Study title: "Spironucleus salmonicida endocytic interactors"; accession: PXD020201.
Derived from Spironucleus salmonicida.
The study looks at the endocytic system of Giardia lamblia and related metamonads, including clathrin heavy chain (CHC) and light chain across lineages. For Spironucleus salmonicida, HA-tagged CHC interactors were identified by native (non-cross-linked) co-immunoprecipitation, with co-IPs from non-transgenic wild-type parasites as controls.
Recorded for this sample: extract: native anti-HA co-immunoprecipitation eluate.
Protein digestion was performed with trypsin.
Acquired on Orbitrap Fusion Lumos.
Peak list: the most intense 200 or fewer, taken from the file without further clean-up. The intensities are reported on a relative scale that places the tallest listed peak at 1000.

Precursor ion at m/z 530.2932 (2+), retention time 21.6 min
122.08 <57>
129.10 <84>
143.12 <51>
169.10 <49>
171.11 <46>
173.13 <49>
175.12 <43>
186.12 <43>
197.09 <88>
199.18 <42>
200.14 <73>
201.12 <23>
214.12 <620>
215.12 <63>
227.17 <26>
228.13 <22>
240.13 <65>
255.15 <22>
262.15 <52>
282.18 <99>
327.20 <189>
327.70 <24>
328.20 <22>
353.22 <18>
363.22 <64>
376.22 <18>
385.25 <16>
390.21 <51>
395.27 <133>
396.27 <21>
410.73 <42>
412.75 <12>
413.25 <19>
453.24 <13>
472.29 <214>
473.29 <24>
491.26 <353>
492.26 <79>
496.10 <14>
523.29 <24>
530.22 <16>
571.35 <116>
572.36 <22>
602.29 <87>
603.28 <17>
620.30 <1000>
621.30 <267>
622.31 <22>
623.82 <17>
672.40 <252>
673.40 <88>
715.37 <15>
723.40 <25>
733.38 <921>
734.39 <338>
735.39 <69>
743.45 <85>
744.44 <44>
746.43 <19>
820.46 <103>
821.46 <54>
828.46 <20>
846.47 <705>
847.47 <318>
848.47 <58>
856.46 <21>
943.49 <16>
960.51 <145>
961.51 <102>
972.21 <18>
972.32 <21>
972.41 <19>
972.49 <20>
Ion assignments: 175.12 = y1 +R | 262.15 = y2 +S | 390.21 = y3 +Q | 491.26 = y4 +T | 620.30 = y5 +E | 733.38 = y6 +L | 846.47 = y7 +L | 960.51 = y8 +N | 214.12 = b2 +VN | 327.20 = b3 +L | 602.29 = y5-18 | 715.37 = y6-18 | 828.46 = y7-18 | 943.49 = y8-17 | 197.09 = b2-17 | 186.12 = a2 | 199.18 = internal-LL-28 | 200.14 = internal-NL-28 | 227.17 = internal-LL | 228.13 = internal-NL | 215.12 = b2 isotope | 328.20 = b3 isotope | 492.26 = y4 isotope | 621.30 = y5 isotope | 622.31 = y5 2nd isotope | 734.39 = y6 isotope | 735.39 = y6 2nd isotope | 847.47 = y7 isotope | 848.47 = y7 2nd isotope | 961.51 = y8 isotope
Peptide: VNLLETQSR
How sure: almost certain
Modifications: none; Molecular formula: C44H78N14O16; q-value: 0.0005; Organism: Spironucleus salmonicida; Order not fixed by the main ion series: none